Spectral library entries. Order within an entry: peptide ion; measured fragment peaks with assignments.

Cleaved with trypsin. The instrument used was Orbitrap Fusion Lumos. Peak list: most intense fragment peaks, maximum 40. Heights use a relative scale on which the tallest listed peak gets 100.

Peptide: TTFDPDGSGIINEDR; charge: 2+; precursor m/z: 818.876
136.075=33; 147.112=22; 157.096=14; 175.106=21 "a2"; 175.118=37 "y1"; 185.091=28 "b2-H2O"; 203.102=36 "b2"; 213.087=22;
240.133=36 "internal SGI-H2O"; 258.145=16 "internal SGI"; 314.170=19; 329.180=14; 332.161=13 "b3-H2O"; 403.157=17; 413.238=22; 436.228=55;
531.242=19; 533.232=21 "y4"; 551.256=47; 560.261=15; 586.780=16 "y11^2"; 644.323=25; 646.316=24 "y5"; 666.282=15;
767.331=39; 802.400=33; 810.392=12; 880.413=74; 903.450=14 "y8"; 960.472=68 "y9"; 993.496=80; 1075.501=25 "y10";
1106.581=43; 1172.551=100 "y11"; 1221.608=21; 1287.573=15 "y12"; 1308.638=30; 1379.676=50; 1508.720=24; 1509.716=27
Conf.: very strong, 99%